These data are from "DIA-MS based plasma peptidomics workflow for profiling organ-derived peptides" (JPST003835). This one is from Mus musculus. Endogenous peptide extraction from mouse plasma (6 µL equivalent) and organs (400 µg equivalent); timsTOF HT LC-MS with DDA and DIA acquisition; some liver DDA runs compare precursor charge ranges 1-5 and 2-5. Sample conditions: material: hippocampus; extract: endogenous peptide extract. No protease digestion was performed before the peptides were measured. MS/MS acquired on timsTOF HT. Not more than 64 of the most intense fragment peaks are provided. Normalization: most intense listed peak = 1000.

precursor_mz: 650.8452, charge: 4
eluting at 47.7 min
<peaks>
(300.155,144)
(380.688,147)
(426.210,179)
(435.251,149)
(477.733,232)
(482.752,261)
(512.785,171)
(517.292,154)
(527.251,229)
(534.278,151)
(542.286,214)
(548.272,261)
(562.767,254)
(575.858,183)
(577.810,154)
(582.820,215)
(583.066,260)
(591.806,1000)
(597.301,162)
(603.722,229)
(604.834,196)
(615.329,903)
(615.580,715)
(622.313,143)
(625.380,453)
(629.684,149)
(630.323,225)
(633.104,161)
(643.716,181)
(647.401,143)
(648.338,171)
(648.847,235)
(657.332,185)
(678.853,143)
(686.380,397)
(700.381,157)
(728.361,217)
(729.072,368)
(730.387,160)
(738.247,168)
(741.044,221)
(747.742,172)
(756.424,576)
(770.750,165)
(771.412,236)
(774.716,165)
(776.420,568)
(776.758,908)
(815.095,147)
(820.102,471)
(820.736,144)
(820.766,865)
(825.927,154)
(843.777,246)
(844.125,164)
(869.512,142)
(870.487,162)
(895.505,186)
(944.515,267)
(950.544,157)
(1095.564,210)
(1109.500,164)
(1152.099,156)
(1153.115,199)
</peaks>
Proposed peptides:
  AAMSGQGIDRHLFALYIMSRLLH, 0.90
Molecular formula: C116H186N34O30S2
Matched intensity: 33%
Backbone bonds with an ion: 8 of 22
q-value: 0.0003
Neutral mass: 2599.352 Da
Residues the ladder does not order: S4-H11, L12-A14, L15-Y16, S19-H23
Annotation:
ion	m/z
y5	625.380
y6	756.424
y7	869.512
y7++	435.251
y20+++	776.420
y21+++	820.102
y21++++	615.329
y22+++	843.777
b11++	562.767
b14++	728.361
y21++++ isotope	615.580
y20+++ isotope	776.758